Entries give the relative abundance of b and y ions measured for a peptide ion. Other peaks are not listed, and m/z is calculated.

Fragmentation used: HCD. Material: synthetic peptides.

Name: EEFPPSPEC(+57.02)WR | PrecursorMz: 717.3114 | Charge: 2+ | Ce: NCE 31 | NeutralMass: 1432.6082
[514.735,100] "y8(2+)"
[931.409,40] "y7"
[1028.462,31] "y8"
[747.324,18] "y5"
[259.092,14] "b2"
[466.208,12] "y7(2+)"
[834.356,7] "y6"
[374.166,4] "y5(2+)"
[588.269,3] "y9(2+)"
[175.119,3] "y1"
[521.229,3] "y3"
[417.682,2] "y6(2+)"
[1175.530,2] "y9"
[361.198,1] "y2"
[503.214,1] "b4"
[406.161,1] "b3"
[913.394,1] "b8"
[650.271,1] "y4"

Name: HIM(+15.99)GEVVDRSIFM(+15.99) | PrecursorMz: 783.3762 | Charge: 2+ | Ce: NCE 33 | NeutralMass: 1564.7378
[251.150,100] "b2"
[1315.602,28] "y11"
[166.053,27] "y1"
[1168.567,22] "y10"
[313.122,21] "y2"
[700.853,17] "b12(2+)"
[669.339,15] "y5"
[627.319,14] "b11(2+)"
[584.250,11] "b5"
[982.503,9] "y8"
[883.434,9] "y7"
[398.186,6] "b3"
[784.366,6] "y6"
[570.777,4] "b10(2+)"
[455.207,3] "b4"

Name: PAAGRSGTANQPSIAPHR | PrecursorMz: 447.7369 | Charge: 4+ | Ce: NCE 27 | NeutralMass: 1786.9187
[409.231,100] "y3"
[506.252,93] "b11(2+)"
[480.268,82] "y4"
[442.223,54] "b10(2+)"
[593.352,52] "y5"
[777.437,36] "y7"
[389.222,33] "y7(2+)"
[680.384,33] "y6"
[598.294,23] "b13(2+)"
[205.119,20] "y3(2+)"
[385.201,16] "b9(2+)"
[169.097,14] "b2"
[175.119,13] "y1"
[349.683,13] "b8(2+)"
[883.438,10] "b10"
[240.638,10] "y4(2+)"
[769.395,10] "b9"
[240.134,5] "b3"
[312.178,5] "y2"
[1011.497,4] "b11"
[554.778,3] "b12(2+)"
[156.593,2] "y2(2+)"

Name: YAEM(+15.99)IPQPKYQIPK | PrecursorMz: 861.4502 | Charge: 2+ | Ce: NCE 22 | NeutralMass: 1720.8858
[1098.631,100] "y9"
[244.166,91] "y2"
[1478.735,48] "b12"
[624.270,46] "b5"
[511.186,23] "b4"
[873.519,17] "y7"
[744.400,14] "y12(2+)"
[849.381,14] "b7"
[679.879,9] "y11(2+)"
[739.871,7] "b12(2+)"
[1365.651,7] "b11"
[1211.715,6] "y10"
[357.250,6] "y3"
[485.308,5] "y4"
[648.372,4] "y5"
[235.108,4] "b2"
[683.329,4] "b11(2+)"
[364.150,3] "b3"
[147.113,3] "y1"
[549.819,2] "y9(2+)"

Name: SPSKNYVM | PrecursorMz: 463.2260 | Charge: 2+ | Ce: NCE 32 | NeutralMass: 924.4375
[677.325,100] "b6"
[150.058,89] "y1"
[185.092,30] "b2"
[514.262,18] "b5"
[776.394,18] "b7"
[741.360,18] "y6"
[249.127,16] "y2"
[419.710,16] "y7(2+)"
[339.166,11] "b6(2+)"
[400.219,10] "b4"
[838.413,4] "y7"
[272.124,4] "b3"